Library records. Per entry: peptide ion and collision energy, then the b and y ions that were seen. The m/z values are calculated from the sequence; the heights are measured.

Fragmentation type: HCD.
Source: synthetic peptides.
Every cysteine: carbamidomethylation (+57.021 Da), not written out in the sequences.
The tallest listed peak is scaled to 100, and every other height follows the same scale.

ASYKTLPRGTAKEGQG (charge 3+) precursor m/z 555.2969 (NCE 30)
159.076   10 <b2>
500.762   14 <y10 2+>
557.304   19 <y11 2+>
573.817   24 <b11 2+>
607.828   100 <y12 2+>
637.864   5 <b12 2+>
671.875   57 <y13 2+>
702.386   10 <b13 2+>
730.896   5 <b14 2+>
753.407   29 <y14 2+>
796.923   5 <y15 2+>

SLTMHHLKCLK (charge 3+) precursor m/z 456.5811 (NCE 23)
201.123   10 <b2>
302.171   2 <b3>
399.736   2 <y6 2+>
468.266   8 <y7 2+>
533.786   8 <y8 2+>
548.323   1 <y4>
584.310   100 <y9 2+>
640.852   3 <y10 2+>
661.407   1 <y5>
798.465   2 <y6>

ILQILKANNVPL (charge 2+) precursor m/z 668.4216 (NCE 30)
227.175   6 <b2>
229.155   100 <y2>
328.223   1 <y3>
355.234   13 <b3>
468.318   9 <b4>
504.814   4 <b9 2+>
581.402   4 <b5>
709.497   1 <b6>
755.441   2 <y7>
780.534   2 <b7>
868.525   2 <y8>
894.577   2 <b8>
981.609   1 <y9>
1008.620   8 <b9>
1107.688   11 <b10>

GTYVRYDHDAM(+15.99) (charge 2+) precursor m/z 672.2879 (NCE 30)
159.076   3 <b2>
166.053   22 <y1>
237.090   21 <y2>
322.140   5 <b3>
352.117   9 <y3>
489.176   6 <y4>
496.733   12 <b8 2+>
554.246   100 <b9 2+>
577.309   9 <b5>
589.765   63 <b10 2+>
593.253   6 <y9 2+>
767.266   5 <y6>
855.400   24 <b7>
923.368   5 <y7>
992.458   19 <b8>
1022.436   3 <y8>
1107.485   15 <b9>
1178.522   5 <b10>
1185.499   3 <y9>

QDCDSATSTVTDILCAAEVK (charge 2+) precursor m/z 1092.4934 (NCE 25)
147.113   7 <y1>
246.181   13 <y2>
375.224   18 <y3>
404.123   8 <b3>
446.261   19 <y4>
517.298   19 <y5>
519.150   6 <b4>
606.182   7 <b5>
677.220   13 <b6>
677.329   41 <y6>
778.267   8 <b7>
790.413   43 <y7>
865.299   7 <b8>
903.497   23 <y8>
970.951   8 <y18 2+>
1018.524   27 <y9>
1065.415   8 <b10>
1119.571   100 <y10>
1218.640   42 <y11>
1319.688   51 <y12>
1394.574   7 <b13>
1406.720   64 <y13>
1507.767   76 <y14>
1578.804   18 <y15>
1665.836   14 <y16>

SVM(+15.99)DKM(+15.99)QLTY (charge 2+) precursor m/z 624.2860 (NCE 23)
182.081   20 <y1>
187.108   16 <b2>
283.129   80 <y2>
334.143   5 <b3>
396.213   5 <y3>
426.683   15 <b7 2+>
449.170   4 <b4>
483.225   32 <b8 2+>
524.271   3 <y4>
531.236   35 <y8 2+>
533.749   100 <b9 2+>
577.265   2 <b5>
580.770   3 <y9 2+>
671.307   2 <y5>
724.300   4 <b6>
799.402   4 <y6>
852.359   23 <b7>
914.429   14 <y7>
965.443   69 <b8>
1061.464   29 <y8>
1066.491   14 <b9>

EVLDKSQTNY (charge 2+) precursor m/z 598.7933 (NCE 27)
182.081   45 <y1>
229.118   57 <b2>
296.124   23 <y2>
342.202   4 <b3>
397.172   10 <y3>
457.229   4 <b4>
484.738   8 <y8 2+>
508.256   5 <b9 2+>
525.230   4 <y4>
534.272   2 <y9 2+>
585.324   2 <b5>
612.262   4 <y5>
672.356   4 <b6>
740.357   16 <y6>
800.415   8 <b7>
855.384   45 <y7>
901.463   11 <b8>
968.468   100 <y8>
1015.505   9 <b9>
1067.537   2 <y9>